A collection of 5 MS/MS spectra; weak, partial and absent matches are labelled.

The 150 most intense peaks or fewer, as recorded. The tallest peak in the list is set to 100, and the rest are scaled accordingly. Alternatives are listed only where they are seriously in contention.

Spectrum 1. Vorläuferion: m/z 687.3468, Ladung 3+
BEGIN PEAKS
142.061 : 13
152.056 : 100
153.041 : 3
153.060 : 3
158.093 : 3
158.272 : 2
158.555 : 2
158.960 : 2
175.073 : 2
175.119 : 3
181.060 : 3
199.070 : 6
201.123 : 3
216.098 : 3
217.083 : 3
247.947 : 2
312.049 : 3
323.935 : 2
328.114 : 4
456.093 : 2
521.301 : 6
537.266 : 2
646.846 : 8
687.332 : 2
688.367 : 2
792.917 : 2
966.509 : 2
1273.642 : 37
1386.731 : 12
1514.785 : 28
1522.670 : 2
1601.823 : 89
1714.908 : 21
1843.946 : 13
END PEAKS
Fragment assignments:
158.093,y1-17
175.119,y1
199.070,b2-18
201.123,LS internal
216.098,SQ internal
217.083,b2
328.114,b3-18
537.266,y9^2
792.917,y14-17^2
1273.642,y11
1386.731,y12
1514.785,y13
1601.823,y14
1714.908,y15
1843.946,y16
Plausible peptides:
1. ESELSQISIRNDEELAAR | 0.90
Theoretical neutral mass: 2059.0182 Da | Precursor error: +0.2 ppm | Intensity explained: 59% | Source protein: Non-muscle myosin heavy chain II (nmy-2, Q22869)

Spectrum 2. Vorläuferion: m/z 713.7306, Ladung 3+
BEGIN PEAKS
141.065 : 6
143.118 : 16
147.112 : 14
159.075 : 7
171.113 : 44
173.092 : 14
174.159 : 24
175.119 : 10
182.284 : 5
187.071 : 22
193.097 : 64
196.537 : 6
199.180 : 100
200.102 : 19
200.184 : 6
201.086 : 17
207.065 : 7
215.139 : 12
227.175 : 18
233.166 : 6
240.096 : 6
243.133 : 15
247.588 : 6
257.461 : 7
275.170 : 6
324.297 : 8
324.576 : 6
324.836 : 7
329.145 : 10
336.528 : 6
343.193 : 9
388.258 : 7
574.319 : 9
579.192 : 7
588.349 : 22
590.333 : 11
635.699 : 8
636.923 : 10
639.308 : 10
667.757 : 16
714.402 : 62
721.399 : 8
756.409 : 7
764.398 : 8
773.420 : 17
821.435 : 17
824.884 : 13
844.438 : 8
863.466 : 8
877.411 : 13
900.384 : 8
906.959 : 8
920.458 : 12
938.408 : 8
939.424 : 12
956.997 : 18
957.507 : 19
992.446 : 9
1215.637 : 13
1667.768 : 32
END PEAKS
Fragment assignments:
147.112,y1
199.180,a2
200.184,a2 iso1
227.175,b2
329.145,AEQ internal
588.349,y5
721.399,y13^2
821.435,y15^2
956.997,y18^2
Plausible peptides:
1. LITAVAEQVNNDAIVGDRLK | 0.90
Theoretical neutral mass: 2138.1695 Da | Precursor error: +0.2 ppm | Intensity explained: 24% | Source protein: Alpha-1,4 glucan phosphorylase (pygl-1, Q9N5U1)

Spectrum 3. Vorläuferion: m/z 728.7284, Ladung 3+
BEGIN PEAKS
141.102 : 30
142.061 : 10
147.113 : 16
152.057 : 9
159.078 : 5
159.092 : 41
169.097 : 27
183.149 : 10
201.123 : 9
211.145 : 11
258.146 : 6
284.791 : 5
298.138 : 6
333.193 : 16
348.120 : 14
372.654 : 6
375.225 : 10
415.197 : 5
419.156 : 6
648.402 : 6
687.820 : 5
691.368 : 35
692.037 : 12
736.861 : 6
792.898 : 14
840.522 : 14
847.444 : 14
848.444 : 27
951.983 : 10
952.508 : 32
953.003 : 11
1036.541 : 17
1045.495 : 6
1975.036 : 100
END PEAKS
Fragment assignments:
147.113,y1
159.092,imm W
183.149,a2
211.145,b2
258.146,y2-18
375.225,y3
648.402,y11^2
840.522,y8
1045.495,b9
Plausible peptides:
1. LPAEFESDRIWPAALIVEK | 0.90
Theoretical neutral mass: 2183.1627 Da | Precursor error: +0.3 ppm | Intensity explained: 22% | Source protein: Multifunctional protein pyr-1 (pyr-1, Q18990)

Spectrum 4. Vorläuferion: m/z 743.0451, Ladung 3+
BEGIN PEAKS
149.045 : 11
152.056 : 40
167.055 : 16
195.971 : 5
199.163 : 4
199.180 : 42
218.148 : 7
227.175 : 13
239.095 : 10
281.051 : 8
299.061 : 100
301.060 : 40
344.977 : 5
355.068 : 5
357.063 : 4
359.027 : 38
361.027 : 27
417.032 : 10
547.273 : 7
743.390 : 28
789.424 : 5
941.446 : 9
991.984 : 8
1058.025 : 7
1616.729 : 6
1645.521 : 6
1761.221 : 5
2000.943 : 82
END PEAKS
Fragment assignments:
199.180,a2
218.148,y2
227.175,b2
547.273,y5
991.984,y17-18^2
2000.943,y17
Plausible peptides:
1. LLEENNRQLVDDLQAEEAK | 0.60

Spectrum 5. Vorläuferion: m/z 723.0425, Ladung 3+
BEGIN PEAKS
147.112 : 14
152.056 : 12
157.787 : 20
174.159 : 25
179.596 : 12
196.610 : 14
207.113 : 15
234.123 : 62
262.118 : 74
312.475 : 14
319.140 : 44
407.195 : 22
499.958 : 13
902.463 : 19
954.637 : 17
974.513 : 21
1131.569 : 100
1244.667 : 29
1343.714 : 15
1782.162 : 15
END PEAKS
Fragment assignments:
147.112,y1
234.123,a2
262.118,b2
319.140,b3
902.463,y7
1131.569,y10
1244.667,y11
1343.714,y12
Plausible peptides:
1. NFGVYSGVVIGTANLEENRK | 0.90
Theoretical neutral mass: 2166.1069 Da | Precursor error: -0.6 ppm | Intensity explained: 64% | Source protein: rRNA biogenesis protein RRP5 (let-716, Q18038)

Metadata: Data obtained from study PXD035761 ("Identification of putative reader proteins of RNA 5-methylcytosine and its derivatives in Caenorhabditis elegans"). Taxon: Caenorhabditis elegans. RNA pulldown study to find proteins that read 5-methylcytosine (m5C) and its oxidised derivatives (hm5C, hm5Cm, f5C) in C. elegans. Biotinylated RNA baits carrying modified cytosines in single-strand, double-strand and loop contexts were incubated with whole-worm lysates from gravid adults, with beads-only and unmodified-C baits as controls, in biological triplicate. Protease used: trypsin. Spectra from Q Exactive. Multiply charged fragments may be listed at their singly charged m/z, since the data were charge-deconvoluted.